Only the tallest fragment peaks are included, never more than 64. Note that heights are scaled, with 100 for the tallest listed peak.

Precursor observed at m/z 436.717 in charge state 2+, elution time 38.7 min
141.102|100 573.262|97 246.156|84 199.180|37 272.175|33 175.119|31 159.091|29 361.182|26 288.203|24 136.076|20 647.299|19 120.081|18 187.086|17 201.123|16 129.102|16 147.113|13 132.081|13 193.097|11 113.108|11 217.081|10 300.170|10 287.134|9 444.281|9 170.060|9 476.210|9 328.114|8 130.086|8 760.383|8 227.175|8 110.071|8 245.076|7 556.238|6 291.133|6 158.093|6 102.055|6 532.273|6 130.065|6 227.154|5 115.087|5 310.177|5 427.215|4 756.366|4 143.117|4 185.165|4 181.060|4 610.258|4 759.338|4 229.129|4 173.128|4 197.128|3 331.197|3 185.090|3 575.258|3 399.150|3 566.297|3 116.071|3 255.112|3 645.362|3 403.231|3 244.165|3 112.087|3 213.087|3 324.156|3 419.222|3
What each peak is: y1+ 175.119; y2+ 246.156; y3+ 361.182; y4+ 476.210; y5+ 573.262; y5++ 287.134; y6+ 759.338; b2+ 300.170; y1-NH3+ 158.093; y2-NH3+ 229.129; y5-NH3+ 556.238; a2+ 272.175; internal-PD-CO 185.090; internal-PD 213.087; internal-PDD 328.114; internal-PDDA 399.150; R-NH3 immonium 112.087; W immonium 159.091
Match: IWPDDAR
How sure: secure
PTMs: none | Theoretical neutral mass: 871.4188 Da | Explained intensity: 43% | Bonds covered: 6 of 6 | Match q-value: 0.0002 | Observed mass: 871.419 Da | Residues the ladder does not order: none

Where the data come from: The sample was obtained from Drosophila melanogaster. Cleaved with trypsin. Spectra from Q Exactive, fragmentation method HCD.